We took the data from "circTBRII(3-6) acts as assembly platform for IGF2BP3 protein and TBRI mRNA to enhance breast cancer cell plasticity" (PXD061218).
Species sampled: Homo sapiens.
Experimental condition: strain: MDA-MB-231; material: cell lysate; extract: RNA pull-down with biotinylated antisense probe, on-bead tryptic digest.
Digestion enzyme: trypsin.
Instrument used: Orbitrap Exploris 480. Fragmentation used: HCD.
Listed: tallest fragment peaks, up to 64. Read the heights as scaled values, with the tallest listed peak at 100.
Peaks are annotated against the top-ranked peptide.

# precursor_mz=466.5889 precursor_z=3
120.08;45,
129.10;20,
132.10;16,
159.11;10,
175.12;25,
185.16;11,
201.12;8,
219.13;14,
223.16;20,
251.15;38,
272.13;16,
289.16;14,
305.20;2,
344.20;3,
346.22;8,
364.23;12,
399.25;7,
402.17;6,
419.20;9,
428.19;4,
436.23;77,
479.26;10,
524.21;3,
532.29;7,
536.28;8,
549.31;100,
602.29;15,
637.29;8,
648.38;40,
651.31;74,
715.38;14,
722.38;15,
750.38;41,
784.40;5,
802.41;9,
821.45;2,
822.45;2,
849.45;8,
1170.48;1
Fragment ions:
- imm. F, 120.08
- y(1), 175.12
- a(2), 223.16
- b(2), 251.15
- y(2)-NH3, 272.13
- y(2), 289.16
- b(3)-H2O, 346.22
- b(3), 364.23
- y(3)-NH3, 419.20
- y(3), 436.23
- b(4), 479.26
- y(4)-NH3, 532.29
- b(5), 536.28
- y(4), 549.31
- y(5), 648.38
- b(6), 651.31
- a(7), 722.38
- b(7), 750.38
- a(8), 821.45
- b(8), 849.45
Candidates, best first:
- HLIDGDVVLFNR (99%)
Modified residues: none
Formula: C63H100N18O18
Matched intensity: 78%
Cleavages seen: 10 of 11
From protein: DNA-directed RNA polymerase III subunit RPC1 (POLR3A, O14802)
Position in protein: 453-464
Protein's organism: Homo sapiens
Neutral mass: 1396.745 Da